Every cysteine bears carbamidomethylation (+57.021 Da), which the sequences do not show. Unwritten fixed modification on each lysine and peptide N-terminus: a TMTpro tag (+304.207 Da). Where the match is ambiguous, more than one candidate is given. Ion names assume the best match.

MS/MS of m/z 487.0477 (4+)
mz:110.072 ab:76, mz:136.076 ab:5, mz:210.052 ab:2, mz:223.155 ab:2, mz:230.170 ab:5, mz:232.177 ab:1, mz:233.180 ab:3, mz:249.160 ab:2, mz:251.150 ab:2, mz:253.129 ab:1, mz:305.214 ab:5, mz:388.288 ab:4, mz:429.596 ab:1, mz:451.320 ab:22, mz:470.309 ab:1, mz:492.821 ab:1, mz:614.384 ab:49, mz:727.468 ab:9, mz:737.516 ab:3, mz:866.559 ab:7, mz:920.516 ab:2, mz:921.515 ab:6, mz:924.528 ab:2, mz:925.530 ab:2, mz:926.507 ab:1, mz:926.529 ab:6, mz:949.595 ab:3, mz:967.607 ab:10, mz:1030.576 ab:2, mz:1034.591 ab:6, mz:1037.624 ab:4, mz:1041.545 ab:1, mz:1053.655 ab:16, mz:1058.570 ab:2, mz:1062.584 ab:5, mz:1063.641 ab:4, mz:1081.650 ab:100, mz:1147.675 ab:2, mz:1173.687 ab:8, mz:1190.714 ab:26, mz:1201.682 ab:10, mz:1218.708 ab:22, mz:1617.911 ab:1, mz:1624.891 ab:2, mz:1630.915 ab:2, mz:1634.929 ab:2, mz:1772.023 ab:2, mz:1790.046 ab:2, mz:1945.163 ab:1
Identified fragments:
ion	m/z
y1	451.320
y2	614.384
y3	727.468
b1	737.516
b2	866.559
b3	967.607
b4	1081.650
b5	1218.708
y6-NH3	1062.584
b3-H2O	949.595
b4-H2O	1063.641
b5-NH3	1201.682
a4	1053.655
a5	1190.714
precursor	1945.163
int(HL-CO)	223.155
int(HL)	251.150
immonium H	110.072
immonium Y	136.076
intact tag	305.214
Candidate sequences: {"KETNHLYK": "near certain, 99%"}
Mods: only the fixed ones; Calculated monoisotopic mass: 1944.1614 Da; Explained intensity: 83%; Backbone bonds with an ion: 7 of 7; Taxon: Python bivittatus; Measured neutral mass: 1944.162 Da; Order not shown by the fragments: none

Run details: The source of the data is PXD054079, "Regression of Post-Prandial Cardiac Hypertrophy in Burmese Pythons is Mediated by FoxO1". This one is from Python bivittatus. Experimental condition: material: heart ventricle tissue; mixed: pooled feeding timepoints (TMT multiplex). Proteins were subjected to digestion with trypsin. The mass spectrometer was Q Exactive HF-X. Where isotope peaks gave a fragment's charge, it was converted to its singly charged m/z.